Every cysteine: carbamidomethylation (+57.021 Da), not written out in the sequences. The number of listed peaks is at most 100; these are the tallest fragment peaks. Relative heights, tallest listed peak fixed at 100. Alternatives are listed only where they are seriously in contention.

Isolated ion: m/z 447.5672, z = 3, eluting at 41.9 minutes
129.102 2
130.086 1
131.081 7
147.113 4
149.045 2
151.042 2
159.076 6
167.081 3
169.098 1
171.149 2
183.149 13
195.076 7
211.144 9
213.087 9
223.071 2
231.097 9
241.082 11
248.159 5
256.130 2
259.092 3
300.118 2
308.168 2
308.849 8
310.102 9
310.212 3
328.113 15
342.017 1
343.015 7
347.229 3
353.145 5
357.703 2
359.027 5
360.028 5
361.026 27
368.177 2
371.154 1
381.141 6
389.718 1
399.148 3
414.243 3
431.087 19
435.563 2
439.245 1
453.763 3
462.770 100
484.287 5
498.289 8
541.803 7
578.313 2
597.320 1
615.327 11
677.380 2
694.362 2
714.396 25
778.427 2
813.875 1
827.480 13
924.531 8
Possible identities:
1. EESAPLVMHVTK: 99%
Modifications: none; Share of listed intensity explained: 69%; Backbone bonds with an ion: 10 of 11; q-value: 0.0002; Protein: Pre-mRNA-splicing factor cwf10 (cwf10, O94316); Position in protein: 483-494; Measured neutral mass: 1339.680 Da
Peak identities:
y8 2+ 462.770
y6 714.396
b3-H2O 328.113
PL-CO internal 183.149
y7 827.480
b2-H2O 241.082
y5 615.327
PL internal 211.144
a2 231.097
y8 924.531
y9 2+ 498.289
SA-CO internal 131.081
y10 2+ 541.803
SA internal 159.076
y4 484.287
y2 248.159
y1 147.113
y7 2+ 414.243
b2 259.092
y8-H2O 2+ 453.763
b4-H2O 399.148
y3 347.229
PLV internal 310.212
PLVMHV internal 677.380
y6 2+ 357.703
PLVMH internal 578.313
SAP internal 256.130
y1-H2O 129.102
y5 2+ 308.168
VMH internal 368.177
AP internal 169.098
y1-NH3 130.086
y5-H2O 597.320

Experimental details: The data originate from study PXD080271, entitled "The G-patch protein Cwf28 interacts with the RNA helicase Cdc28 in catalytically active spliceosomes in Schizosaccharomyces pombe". The sample material stems from Schizosaccharomyces pombe. Recorded for this sample: strain: h- cwf28-TAP::KanMX4; genotype: Cwf28 C-terminally TAP-tagged; material: tandem affinity purification eluate from cells; treatment: bait: Cwf28-TAP; medium: YE + 5S, 32 °C; extract: tandem affinity purification, tryptic digest. The proteins were cleaved with trypsin. Peptides were fragmented with HCD and the spectra were recorded on LTQ Orbitrap Elite.